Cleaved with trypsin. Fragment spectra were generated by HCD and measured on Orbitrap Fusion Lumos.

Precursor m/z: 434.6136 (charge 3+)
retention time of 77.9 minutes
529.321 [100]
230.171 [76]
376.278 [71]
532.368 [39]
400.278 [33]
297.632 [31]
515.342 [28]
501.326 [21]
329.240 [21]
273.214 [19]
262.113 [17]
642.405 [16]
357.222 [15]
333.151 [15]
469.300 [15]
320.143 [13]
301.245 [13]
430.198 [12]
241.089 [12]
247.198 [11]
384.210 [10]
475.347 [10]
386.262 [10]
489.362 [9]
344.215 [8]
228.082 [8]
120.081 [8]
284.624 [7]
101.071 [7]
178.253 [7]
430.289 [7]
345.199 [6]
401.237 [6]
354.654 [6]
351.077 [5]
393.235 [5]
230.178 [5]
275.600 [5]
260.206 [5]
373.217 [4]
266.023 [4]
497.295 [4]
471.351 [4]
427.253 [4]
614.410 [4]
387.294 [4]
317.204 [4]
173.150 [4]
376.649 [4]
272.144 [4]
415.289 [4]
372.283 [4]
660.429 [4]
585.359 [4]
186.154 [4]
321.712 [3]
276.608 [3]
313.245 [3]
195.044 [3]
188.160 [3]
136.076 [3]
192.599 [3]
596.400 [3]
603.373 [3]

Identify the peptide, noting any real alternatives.
(tmt)-VAELQGVK(tmt) 0.99

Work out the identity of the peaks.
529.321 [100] [b3]
230.171 [76] [tag ion]
376.278 [71] [y1]
532.368 [39] [y3]
400.278 [33] [b2]
297.632 [31] [?]
515.342 [28] [y3-NH3]
501.326 [21] [a3]
329.240 [21] [b1]
273.214 [19] [?]
262.113 [17] [?]
642.405 [16] [b4]
357.222 [15] [?]
333.151 [15] [?]
469.300 [15] [?]
320.143 [13] [?]
301.245 [13] [a1]
430.198 [12] [?]
241.089 [12] [?]
247.198 [11] [?]
384.210 [10] [?]
475.347 [10] [y2]
386.262 [10] [?]
489.362 [9] [?]
344.215 [8] [?]
228.082 [8] [?]
120.081 [8] [?]
284.624 [7] [?]
101.071 [7] [imm. Q]
178.253 [7] [?]
430.289 [7] [?]
345.199 [6] [?]
401.237 [6] [?]
354.654 [6] [?]
351.077 [5] [?]
393.235 [5] [?]
230.178 [5] [?]
275.600 [5] [?]
260.206 [5] [?]
373.217 [4] [?]
266.023 [4] [?]
497.295 [4] [?]
471.351 [4] [?]
427.253 [4] [?]
614.410 [4] [a4]
387.294 [4] [?]
317.204 [4] [?]
173.150 [4] [?]
376.649 [4] [?]
272.144 [4] [?]
415.289 [4] [?]
372.283 [4] [a2]
660.429 [4] [y4]
585.359 [4] [?]
186.154 [4] [?]
321.712 [3] [?]
276.608 [3] [?]
313.245 [3] [?]
195.044 [3] [?]
188.160 [3] [?]
136.076 [3] [?]
192.599 [3] [?]
596.400 [3] [?]
603.373 [3] [?]

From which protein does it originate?
PilT protein domain protein (Dhaf_0393, B8G1T7), residues 282 to 289.

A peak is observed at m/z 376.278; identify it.
It is y1 at m/z 376.278: the last residue (K), charge 1+.

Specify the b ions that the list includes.
b1, b2, b3 and b4.